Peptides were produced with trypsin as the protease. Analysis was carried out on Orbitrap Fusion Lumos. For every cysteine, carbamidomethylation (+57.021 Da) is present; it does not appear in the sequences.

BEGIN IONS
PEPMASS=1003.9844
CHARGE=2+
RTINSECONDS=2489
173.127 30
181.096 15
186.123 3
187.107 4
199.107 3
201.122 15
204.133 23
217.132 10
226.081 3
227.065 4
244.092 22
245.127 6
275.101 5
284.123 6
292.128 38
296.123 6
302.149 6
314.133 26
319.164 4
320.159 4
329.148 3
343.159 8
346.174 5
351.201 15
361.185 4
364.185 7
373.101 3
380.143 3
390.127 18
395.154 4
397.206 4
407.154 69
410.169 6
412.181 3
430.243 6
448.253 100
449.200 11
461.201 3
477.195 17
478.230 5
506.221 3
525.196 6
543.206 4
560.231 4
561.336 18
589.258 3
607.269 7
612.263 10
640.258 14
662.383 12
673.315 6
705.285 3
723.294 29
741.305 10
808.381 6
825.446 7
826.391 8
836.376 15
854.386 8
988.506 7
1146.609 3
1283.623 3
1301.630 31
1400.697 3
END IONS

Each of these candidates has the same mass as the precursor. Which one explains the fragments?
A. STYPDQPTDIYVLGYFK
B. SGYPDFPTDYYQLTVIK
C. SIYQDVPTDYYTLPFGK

SIYQDVPTDYYTLPFGK, candidate C. Per candidate, the matched b and y ions number 1 for A, 0 for B and 12 for C.

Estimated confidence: secure, 99%
What each peak is:
173.13  a2
186.12  y2-H2O
187.11  y2-NH3
201.12  b2
204.13  y2
296.12  internal-PTD-H2O
302.15  internal-PFG
314.13  internal-PTD
343.16  internal-QDV
346.17  b3-H2O
351.20  y3
364.19  b3
380.14  internal-TDY
407.15  internal-YQD
430.24  y4-H2O
448.25  y4
477.20  internal-PTDY
506.22  internal-YQDV
543.21  internal-TDYY
561.34  y5
589.26  b5-H2O
607.27  b5
640.26  internal-PTDYY
662.38  y6
741.31  internal-PTDYYT
825.45  y7
988.51  y8
1283.62  y11-H2O
1301.63  y11
1400.70  y12